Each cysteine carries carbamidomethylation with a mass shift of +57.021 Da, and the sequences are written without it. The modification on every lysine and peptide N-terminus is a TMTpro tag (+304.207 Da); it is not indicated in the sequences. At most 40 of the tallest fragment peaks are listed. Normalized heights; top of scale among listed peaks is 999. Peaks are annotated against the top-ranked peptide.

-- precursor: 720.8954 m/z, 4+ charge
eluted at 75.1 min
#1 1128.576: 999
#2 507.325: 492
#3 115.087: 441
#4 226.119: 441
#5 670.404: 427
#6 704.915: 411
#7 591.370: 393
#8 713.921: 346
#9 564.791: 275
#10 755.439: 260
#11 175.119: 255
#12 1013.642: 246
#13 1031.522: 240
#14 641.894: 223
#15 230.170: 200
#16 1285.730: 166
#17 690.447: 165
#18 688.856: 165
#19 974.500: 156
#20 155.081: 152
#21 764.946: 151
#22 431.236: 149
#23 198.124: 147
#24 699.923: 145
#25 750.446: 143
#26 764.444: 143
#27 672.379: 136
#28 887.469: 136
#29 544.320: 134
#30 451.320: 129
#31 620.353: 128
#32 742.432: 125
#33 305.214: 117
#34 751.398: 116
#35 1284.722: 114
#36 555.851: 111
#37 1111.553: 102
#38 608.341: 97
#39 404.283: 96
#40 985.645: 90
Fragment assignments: 155.081 -> int(PG); 175.119 -> y1; 198.124 -> int(PQ-CO); 226.119 -> int(PQ); 305.214 -> whole tag; 431.236 -> y3; 507.325 -> b6++; 544.320 -> y4; 555.851 -> b7++; 564.791 -> y10++; 591.370 -> b8++; 641.894 -> b9++; 670.404 -> b10++; 672.379 -> y5; 704.915 -> b11-H2O++; 713.921 -> b11++; 755.439 -> b12-H2O++; 764.444 -> b12++; 764.946 -> b12++ isotope; 887.469 -> y7; 974.500 -> y8; 985.645 -> a6; 1013.642 -> b6; 1031.522 -> y9; 1111.553 -> y10-NH3; 1128.576 -> y10
Best hit: QRPTLLPATGSTPQPGSSQQIQQR, probability 0.99
Molecular formula: C116[13C]7H207N37[15N]2O40 | Calculated monoisotopic mass: 2879.5538 Da | Precursor error: -0.5 ppm | Intensity explained: 75% | Bonds covered: 15 of 23 | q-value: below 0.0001 | Protein match: Apoptosis-stimulating of p53 protein 1 (PPP1R13B, Q96KQ4) | Protein positions: 498-521 | Precursor neutral mass: 2879.552 Da | Order not fixed by the main ion series: Q1-L6, P13-Q14, S18-Q19

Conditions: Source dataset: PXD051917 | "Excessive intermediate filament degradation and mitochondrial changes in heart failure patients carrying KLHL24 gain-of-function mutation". Species of origin: Homo sapiens. Proteins were proteolysed with trypsin. Mass spectrometer: Orbitrap Exploris 480. Fragmentation method: HCD.